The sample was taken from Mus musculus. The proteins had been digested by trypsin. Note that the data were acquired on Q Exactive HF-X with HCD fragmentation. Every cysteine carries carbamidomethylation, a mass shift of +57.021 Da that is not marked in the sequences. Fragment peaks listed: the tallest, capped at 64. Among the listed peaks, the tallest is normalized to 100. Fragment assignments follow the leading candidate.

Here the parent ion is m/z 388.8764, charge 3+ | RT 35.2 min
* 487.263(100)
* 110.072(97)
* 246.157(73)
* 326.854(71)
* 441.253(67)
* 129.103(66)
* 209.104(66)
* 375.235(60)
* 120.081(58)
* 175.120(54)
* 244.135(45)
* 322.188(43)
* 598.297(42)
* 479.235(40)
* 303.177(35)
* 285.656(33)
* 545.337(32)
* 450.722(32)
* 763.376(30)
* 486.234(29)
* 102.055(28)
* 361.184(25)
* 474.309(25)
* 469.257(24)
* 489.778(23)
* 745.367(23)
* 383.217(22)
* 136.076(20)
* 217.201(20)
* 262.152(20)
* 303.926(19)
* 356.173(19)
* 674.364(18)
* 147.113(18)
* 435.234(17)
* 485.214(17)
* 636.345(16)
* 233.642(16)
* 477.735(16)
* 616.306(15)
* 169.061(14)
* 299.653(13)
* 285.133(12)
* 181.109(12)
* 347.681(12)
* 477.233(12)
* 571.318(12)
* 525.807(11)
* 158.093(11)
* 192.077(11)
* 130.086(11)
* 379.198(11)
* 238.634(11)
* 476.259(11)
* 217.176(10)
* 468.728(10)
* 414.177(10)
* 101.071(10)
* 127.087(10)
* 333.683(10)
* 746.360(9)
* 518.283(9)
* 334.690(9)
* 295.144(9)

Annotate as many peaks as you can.
175.120 y1, 246.157 y2, 361.184 y3, 571.318 y5, 334.690 y6++, 441.253 y8++, 489.778 y9++, 326.854 y9+++, 158.093 y1-NH3, 169.061 b2-H2O, 479.235 b5-H2O, 102.055 a1

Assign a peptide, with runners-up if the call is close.
1) EGPGRPPLDAR - 0.99